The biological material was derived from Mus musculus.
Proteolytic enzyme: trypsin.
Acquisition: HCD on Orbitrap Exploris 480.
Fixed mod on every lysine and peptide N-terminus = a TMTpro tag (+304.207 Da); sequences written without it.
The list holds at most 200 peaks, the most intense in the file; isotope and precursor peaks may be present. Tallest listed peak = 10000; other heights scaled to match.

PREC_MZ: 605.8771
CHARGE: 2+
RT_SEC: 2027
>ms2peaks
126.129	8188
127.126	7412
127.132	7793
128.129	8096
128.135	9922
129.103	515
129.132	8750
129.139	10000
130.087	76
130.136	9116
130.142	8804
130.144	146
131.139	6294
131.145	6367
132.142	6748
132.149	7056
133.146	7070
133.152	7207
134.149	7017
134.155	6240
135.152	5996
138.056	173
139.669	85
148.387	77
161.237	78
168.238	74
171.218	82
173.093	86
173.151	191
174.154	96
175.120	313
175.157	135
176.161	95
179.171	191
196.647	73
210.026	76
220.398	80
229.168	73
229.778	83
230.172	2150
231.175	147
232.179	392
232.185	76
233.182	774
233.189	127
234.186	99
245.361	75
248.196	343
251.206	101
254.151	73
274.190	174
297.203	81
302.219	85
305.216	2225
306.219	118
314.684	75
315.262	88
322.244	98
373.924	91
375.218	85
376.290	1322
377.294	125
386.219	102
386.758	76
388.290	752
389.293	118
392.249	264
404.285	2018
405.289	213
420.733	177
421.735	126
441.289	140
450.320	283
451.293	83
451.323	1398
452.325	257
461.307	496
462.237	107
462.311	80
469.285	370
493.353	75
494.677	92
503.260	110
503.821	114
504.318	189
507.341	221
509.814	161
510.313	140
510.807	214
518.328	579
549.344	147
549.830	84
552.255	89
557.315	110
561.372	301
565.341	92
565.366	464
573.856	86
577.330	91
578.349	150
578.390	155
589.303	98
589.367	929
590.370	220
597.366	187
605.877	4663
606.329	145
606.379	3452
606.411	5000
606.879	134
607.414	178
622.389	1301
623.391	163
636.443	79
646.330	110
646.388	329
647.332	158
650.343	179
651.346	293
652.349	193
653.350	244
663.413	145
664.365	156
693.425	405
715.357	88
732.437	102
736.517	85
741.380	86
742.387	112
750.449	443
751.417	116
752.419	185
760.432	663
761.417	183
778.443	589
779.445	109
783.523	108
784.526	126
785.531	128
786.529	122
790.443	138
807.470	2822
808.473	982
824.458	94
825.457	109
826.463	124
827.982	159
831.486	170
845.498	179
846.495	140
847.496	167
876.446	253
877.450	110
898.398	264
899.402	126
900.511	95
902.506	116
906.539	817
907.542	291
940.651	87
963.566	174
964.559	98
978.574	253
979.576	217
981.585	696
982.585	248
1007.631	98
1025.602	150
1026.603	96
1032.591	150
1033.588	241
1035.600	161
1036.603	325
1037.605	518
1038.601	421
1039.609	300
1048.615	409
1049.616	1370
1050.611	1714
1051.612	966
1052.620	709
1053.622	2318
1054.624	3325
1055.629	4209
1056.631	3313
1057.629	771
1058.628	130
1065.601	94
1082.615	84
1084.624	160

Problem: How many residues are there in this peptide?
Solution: Residue count: 7.

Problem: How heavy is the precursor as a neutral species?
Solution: 1209.740 Da, i.e. (m/z − 1.00728) × 2.

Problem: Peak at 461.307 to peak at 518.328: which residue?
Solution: The match is glycine (G): gap 57.021, residue mass 57.021.

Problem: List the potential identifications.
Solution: VGGAGNK (0.99)

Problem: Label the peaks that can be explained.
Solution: 126.13 is tag reporter | 127.13 is tag reporter | 127.13 is tag reporter | 128.13 is tag reporter | 128.14 is tag reporter | 129.13 is tag reporter | 129.14 is tag reporter | 130.14 is tag reporter | 130.14 is tag reporter | 130.14 is tag reporter | 131.14 is tag reporter | 131.15 is tag reporter | 132.14 is tag reporter | 132.15 is tag reporter | 133.15 is tag reporter | 133.15 is tag reporter | 134.15 is tag reporter | 134.16 is tag reporter | 135.15 is tag reporter | 305.22 is cleaved tag | 306.22 is cleaved tag 13C | 376.29 is a1 | 377.29 is a1 13C | 404.29 is b1 | 405.29 is b1 13C | 451.32 is y1 | 452.33 is y1 13C | 461.31 is b2 | 462.31 is b2 13C | 518.33 is b3 | 561.37 is a4 | 565.37 is y2 | 589.37 is b4 | 590.37 is b4 13C | 597.37 is parent-NH3 2+ | 605.88 is parent 2+ | 606.38 is parent 2+ 13C | 606.88 is parent 2+ 13C2 | 622.39 is y3 | 623.39 is y3 13C | 646.39 is b5 | 693.43 is y4 | 732.44 is a6 | 750.45 is y5 | 760.43 is b6 | 790.44 is y6-NH3 | 807.47 is y6 | 808.47 is y6 13C
Likely interfering peptide: SANSPDGKK (3+), giving 577.33 is b3 | 664.37 is b4 | 761.42 is b5 | 876.45 is b6 | 940.65 is y3